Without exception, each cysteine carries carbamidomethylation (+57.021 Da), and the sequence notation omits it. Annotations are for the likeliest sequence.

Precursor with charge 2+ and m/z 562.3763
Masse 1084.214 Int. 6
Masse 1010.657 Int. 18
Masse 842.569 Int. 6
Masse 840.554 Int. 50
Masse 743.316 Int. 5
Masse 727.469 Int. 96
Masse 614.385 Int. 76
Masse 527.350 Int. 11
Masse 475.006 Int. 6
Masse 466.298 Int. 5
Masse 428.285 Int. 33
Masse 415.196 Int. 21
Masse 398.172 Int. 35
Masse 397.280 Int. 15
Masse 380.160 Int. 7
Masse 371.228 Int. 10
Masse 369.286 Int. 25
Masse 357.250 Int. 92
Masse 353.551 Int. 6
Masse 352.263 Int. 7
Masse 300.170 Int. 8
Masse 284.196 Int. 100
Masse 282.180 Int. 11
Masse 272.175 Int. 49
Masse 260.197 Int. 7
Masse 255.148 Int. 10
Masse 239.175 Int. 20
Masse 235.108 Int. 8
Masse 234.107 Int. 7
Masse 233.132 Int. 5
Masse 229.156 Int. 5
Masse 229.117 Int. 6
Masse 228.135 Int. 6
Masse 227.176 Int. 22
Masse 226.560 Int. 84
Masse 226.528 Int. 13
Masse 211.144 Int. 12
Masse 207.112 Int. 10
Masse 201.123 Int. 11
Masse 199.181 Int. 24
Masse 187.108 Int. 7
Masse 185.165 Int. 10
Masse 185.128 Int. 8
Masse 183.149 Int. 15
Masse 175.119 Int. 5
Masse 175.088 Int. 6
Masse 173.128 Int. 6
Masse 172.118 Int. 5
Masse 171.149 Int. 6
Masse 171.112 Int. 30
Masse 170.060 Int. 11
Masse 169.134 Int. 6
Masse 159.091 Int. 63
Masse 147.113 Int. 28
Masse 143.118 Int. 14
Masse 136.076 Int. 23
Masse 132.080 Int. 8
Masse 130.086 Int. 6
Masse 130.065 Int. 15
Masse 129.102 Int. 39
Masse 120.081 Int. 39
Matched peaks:
147.113 y(1)
260.197 y(2)
357.250 y(3)
428.285 y(4)
527.350 y(5)
614.385 y(6)
727.469 y(7)
840.554 y(8)
1010.657 y(10)
171.112 b(2)
284.196 b(3)
397.280 b(4)
129.102 y(1)-H2O
130.086 y(1)-NH3
143.118 a(2)
369.286 a(4)
173.128 internal LS-CO
183.149 internal PI-CO
187.108 internal SV
199.181 internal LL-CO
201.123 internal LS
211.144 internal PI
227.176 internal LL
282.180 internal API
371.228 internal LSVA
Candidate: LGLLLSVAPIK
Certainty: 0.99
Close rivals: none
Modifications: none
Error: +0.4 ppm
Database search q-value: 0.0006
Source protein: Alcohol dehydrogenase, class IV (Ferpe_1767, H9UE77)
Taxon: Fervidobacterium pennivorans
Observed mass: 1122.738 Da
Peptide ends: one end was not made by the enzyme
Order taken from the database: none

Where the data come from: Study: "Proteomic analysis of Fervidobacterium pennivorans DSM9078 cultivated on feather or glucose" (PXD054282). Sample species: Fervidobacterium pennivorans DSM 9078. The sample: strain: DSM 9078; genome: CP003260. Digested with trypsin. MS/MS acquired on Orbitrap Exploris 480.